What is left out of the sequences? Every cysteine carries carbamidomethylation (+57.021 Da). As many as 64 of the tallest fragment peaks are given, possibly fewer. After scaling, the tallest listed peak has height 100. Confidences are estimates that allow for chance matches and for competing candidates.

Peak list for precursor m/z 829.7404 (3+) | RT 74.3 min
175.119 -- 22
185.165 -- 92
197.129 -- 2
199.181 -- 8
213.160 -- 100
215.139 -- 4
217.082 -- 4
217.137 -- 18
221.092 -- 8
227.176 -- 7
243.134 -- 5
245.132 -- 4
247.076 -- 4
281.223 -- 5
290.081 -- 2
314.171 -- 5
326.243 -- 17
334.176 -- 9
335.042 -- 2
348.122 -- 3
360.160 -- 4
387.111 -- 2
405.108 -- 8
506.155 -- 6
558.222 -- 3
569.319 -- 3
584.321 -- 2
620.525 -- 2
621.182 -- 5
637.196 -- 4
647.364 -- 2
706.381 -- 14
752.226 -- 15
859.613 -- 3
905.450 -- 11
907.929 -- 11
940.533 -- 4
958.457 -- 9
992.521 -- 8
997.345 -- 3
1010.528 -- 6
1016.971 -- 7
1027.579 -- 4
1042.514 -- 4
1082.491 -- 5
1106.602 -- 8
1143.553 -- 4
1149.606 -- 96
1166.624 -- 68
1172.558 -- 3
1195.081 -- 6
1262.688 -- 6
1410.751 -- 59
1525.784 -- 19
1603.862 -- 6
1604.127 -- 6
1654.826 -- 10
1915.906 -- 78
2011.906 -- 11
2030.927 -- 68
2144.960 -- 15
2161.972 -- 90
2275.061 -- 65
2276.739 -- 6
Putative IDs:
#1 VLIMDTCEDMIPEYLSFVRGV 0.99
Chemical formula: C110H175N25O34S3; Monoisotopic mass: 2486.1895 Da; Precursor mass error: +3.9 ppm; Matched intensity: 81%; Cleavages seen: 10 of 20; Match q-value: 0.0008; Neutral mass: 2486.199 Da
Fragment assignments:
* 940.53 = y8
* 1166.62 = y10
* 1410.75 = y12
* 1525.78 = y13
* 1654.83 = y14
* 907.93 = y15++
* 1915.91 = y16
* 958.46 = y16++
* 2030.93 = y17
* 2161.97 = y18
* 2275.06 = y19
* 213.16 = b2
* 326.24 = b3
* 1149.61 = y10-NH3
* 1262.69 = y11-NH3
* 2144.96 = y18-NH3
* 185.17 = a2
* 199.18 = internal LI-CO
* 217.08 = internal DT
* 217.14 = internal IM-CO
* 227.18 = internal LI
* 245.13 = internal IM
* 247.08 = internal MD
* 290.08 = internal CE
* 334.18 = internal SFV
* 348.12 = internal MDT
* 360.16 = internal IMD
* 405.11 = internal CED
* 506.16 = internal DTCE

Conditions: Taxonomy: Schistosoma mansoni. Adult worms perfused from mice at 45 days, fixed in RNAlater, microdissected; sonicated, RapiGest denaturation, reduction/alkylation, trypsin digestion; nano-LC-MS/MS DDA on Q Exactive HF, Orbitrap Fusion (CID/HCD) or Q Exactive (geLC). Sample conditions: material: esophageal fragment; time: adult, 45 days after mouse infection. The proteins underwent trypsin digestion.